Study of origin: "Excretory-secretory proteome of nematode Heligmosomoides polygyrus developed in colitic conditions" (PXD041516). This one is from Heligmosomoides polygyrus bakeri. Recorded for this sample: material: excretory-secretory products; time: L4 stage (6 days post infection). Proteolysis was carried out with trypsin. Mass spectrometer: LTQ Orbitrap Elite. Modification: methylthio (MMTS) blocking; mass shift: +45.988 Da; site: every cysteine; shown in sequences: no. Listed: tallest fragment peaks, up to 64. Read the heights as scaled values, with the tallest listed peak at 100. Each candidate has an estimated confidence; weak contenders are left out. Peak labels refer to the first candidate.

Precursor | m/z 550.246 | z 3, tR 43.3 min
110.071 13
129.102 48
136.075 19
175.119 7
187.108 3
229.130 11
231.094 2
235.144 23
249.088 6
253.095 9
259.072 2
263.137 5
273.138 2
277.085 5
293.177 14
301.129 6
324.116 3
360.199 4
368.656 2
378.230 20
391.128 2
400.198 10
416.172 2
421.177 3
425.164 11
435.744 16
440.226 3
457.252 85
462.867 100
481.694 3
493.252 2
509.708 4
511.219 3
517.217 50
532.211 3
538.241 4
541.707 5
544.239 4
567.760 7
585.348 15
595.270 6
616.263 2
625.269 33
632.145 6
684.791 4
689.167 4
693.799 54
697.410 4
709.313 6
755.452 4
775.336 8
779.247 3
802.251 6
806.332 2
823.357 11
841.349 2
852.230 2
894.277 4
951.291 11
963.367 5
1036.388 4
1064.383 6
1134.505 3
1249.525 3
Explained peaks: {"y1 +R": 175.119, "y3 +GQ": 360.199, "y4 +P": 457.252, "y4++": 229.130, "y5 +K": 585.348, "y5++": 293.177, "y7 +GI": 755.452, "y7++": 378.230, "y8++ +D": 435.744, "y9++ +D": 493.252, "y10 +C": 1134.505, "y10++": 567.760, "y11 +D": 1249.525, "y11++": 625.269, "y12++ +H": 693.799, "y12+++": 462.867, "y13++ +Y": 775.336, "b2 +VY": 263.137, "b3 +H": 400.198, "b6 +DCD": 779.247, "b7 +D": 894.277, "b8 +G": 951.291, "b9 +I": 1064.383, "y4-NH3": 440.226, "y11-H2O++": 616.263, "y12-H2O++": 684.791, "a2": 235.144, "a9": 1036.388, "precursor-H2O+++": 544.239, "internal HD": 253.095, "internal YH": 301.129, "Imm-H": 110.071, "Imm-Y": 136.075}
Best hit: VYHDCDDGIKPGQR
Estimated confidence: firm
Modifications: only the fixed ones; Calculated mass: 1647.7134 Da; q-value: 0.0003; Taxon: Heligmosomoides polygyrus; Measured neutral mass: 1647.716 Da; Stretches of unproven order: G12-Q13